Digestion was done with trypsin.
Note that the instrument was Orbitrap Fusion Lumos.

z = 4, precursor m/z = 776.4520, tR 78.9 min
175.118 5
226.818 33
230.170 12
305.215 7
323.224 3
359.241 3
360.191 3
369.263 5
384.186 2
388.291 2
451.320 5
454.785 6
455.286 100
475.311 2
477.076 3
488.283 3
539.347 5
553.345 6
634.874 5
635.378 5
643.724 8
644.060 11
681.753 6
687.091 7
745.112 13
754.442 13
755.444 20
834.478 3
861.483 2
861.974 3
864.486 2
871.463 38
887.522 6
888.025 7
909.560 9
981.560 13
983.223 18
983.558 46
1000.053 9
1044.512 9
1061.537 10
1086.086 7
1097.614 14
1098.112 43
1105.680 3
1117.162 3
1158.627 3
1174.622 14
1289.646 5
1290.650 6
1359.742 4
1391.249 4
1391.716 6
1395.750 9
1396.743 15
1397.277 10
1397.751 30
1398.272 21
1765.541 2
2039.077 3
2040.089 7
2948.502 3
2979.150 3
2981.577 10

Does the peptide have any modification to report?
Yes. To report: a TMTpro tag on the N-terminus, a TMTpro tag on K1, a TMTpro tag on K8 and oxidation to kynurenine on W11.

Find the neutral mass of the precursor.
Mass (neutral) 3101.779 Da, computed as (m/z − 1.00728) × 4.

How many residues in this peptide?
Peptide length = 19 residues.

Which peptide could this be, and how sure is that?
#1 (+304.21)-K(+304.21)GDPVYLK(+304.21)DIW(+3.99)PSAQEIAR (fairly high, 90%)

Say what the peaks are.
455.286 b3++ | 871.463 y8 | 1174.622 y10 | 1097.614 y16++ | 644.060 b9+++ isotope | 1061.537 y9 | 1044.512 y9-NH3 | 909.560 b3 | 643.724 b9+++ | 305.215 intact tag | 553.345 b5++ | 1290.650 y11 isotope | 175.118 y1 | 635.378 b6++ isotope | 1289.646 y11 | 369.263 b1++ | 634.874 b6++ | 488.283 y4 | 1105.680 b5 | 359.241 y3 | 360.191 int. PVY | 384.186 int. PSAQ | 861.483 y12++

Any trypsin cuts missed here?
2 in total, after K1 and K8.

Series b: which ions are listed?
b1, b3, b5, b6 and b9.

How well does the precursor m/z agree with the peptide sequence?
Against the calculated m/z of 776.4497, the error is +3.0 ppm.

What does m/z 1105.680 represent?
Assignment for m/z 1105.680: b5, i.e. the first 5 residues (KGDPV), charge 1+.